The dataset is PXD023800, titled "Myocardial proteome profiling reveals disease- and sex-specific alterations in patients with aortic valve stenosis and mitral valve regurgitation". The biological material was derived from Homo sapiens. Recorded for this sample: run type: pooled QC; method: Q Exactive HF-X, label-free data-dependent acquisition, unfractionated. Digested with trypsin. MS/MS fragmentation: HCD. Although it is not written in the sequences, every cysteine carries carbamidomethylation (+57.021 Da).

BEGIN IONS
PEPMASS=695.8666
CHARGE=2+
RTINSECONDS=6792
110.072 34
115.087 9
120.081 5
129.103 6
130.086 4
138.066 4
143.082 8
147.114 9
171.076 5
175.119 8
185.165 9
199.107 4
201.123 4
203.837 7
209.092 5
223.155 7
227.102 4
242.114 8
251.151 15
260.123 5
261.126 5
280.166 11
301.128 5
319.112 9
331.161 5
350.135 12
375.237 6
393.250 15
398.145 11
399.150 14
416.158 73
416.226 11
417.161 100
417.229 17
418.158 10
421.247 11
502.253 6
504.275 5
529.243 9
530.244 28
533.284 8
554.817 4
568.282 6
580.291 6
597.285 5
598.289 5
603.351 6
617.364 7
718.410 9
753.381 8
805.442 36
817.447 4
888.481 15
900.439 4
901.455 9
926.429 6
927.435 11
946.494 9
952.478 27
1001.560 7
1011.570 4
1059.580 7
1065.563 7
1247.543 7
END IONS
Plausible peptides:
* EPVIM(ox)STLETVR: 99%
Modified residues: oxidation on M5 | Theoretical neutral mass: 1389.7174 Da | Explained intensity: 23% | Bond coverage: 9 of 11 | Source protein: Dystrophin (DMD, P11532) | Residues: 2859-2870
Annotation: 175.119 -> y1 | 199.107 -> a2 | 209.092 -> b2-H2O | 227.102 -> b2 | 375.237 -> y3 | 421.247 -> b4-H2O | 504.275 -> y4 | 533.284 -> y9^2 | 568.282 -> b5-H2O | 617.364 -> y5 | 718.410 -> y6 | 805.442 -> y7 | 888.481 -> y8-CH4SO | 952.478 -> y8 | 1001.560 -> y9-CH4SO | 1065.563 -> y9